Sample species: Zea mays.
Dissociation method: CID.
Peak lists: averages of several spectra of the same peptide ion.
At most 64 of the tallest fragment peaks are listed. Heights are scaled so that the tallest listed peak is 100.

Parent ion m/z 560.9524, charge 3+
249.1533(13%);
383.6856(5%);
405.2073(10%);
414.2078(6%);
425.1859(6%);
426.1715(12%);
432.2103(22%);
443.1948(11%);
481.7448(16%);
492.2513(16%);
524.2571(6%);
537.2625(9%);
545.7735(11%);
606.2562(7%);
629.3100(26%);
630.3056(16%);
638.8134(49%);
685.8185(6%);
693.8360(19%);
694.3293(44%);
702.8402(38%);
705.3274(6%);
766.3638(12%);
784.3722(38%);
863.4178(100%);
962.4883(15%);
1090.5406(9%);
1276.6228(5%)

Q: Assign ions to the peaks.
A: {"492.25": "y_4", "629.31": "y_5", "766.36": "y_6", "383.69": "y_6 2+", "863.42": "y_7", "432.21": "y_7 2+", "962.49": "y_8", "481.74": "y_8 2+", "1090.54": "y_9", "545.77": "y_9 2+", "702.84": "y_11 2+", "784.37": "y_12 2+", "405.21": "b_3", "537.26": "y_9-NH3 2+", "693.84": "y_11-H2O 2+", "694.33": "y_11-NH3 2+", "249.15": "a_2", "414.21": "int(WQV)", "443.19": "int(QWQ)", "606.26": "int(YQWQ)", "630.31": "y_5 13C"}

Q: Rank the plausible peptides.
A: IYQWQVPHHSVMR - 99%